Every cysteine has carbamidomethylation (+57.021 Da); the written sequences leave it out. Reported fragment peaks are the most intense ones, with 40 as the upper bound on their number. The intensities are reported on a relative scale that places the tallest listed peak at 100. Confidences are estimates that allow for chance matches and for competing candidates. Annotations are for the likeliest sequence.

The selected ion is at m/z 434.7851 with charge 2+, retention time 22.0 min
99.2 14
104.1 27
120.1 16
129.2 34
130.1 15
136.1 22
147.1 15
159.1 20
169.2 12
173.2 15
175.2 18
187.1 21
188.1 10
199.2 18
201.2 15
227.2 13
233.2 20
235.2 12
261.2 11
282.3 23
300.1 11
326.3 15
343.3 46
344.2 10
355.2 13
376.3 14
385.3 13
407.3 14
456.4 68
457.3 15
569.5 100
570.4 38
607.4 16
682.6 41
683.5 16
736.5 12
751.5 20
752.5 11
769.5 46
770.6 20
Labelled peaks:
a2	159.1
b2-H2O	169.2
y1	175.2
b2	187.1
b3-H2O	282.3
b3	300.1
y3-NH3	326.3
y3	343.3
y7 2+ or a4	385.3
y4	456.4
y4 M+1	457.3
y5	569.5
y5 M+1	570.4
y6	682.6
y6 M+1	683.5
y7-H2O	751.5
y7-H2O M+1	752.5
y7	769.5
y7 M+1	770.6
Best match: VSIILPAR
Reliability: very high
Modifications: none
Formula: C40H73N11O10
Precursor error: +1.7 ppm
Bond coverage: 6 of 7
Protein's organism: Nitrosopumilus maritimus

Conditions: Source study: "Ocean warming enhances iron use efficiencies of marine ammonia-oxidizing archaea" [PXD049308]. The sample was prepared from Nitrosopumilus maritimus SCM1. The sample: strain: SCM1; material: whole cells; medium: trace metal clean medium with 1 mM ammonia. Protein cleavage by trypsin. MS used: Orbitrap Fusion. The fragment scans are low resolution (about ±0.5 m/z).